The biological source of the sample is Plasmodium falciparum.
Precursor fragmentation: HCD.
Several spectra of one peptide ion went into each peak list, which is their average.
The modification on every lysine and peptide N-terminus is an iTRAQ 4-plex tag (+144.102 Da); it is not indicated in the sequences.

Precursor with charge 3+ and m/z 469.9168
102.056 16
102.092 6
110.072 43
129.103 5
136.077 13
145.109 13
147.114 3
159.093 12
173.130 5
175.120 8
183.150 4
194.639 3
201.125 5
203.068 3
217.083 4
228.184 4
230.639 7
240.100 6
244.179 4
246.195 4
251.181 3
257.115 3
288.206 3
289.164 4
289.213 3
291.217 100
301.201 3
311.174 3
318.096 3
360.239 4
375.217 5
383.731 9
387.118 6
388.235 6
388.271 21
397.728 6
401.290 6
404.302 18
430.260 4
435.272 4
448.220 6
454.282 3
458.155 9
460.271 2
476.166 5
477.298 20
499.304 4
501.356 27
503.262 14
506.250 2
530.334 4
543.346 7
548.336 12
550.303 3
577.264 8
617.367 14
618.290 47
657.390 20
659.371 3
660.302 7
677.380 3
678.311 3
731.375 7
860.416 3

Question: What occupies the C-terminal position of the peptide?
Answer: Lysine, symbol K.

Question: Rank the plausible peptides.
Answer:
* GSVDDLEAWK: 0.99

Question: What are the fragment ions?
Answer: y1 (291.217), b5 (618.290), y2 (477.298), immonium E (102.056), b4 (503.262), intact tag (145.109), y3 (548.336), immonium W (159.093), y2-NH3++ (230.639), b6 (731.375), b3 (388.235), a3 (360.239), b2 (289.164), y4 (677.380), y4-H2O (659.371), b7 (860.416), y2-NH3 (460.271)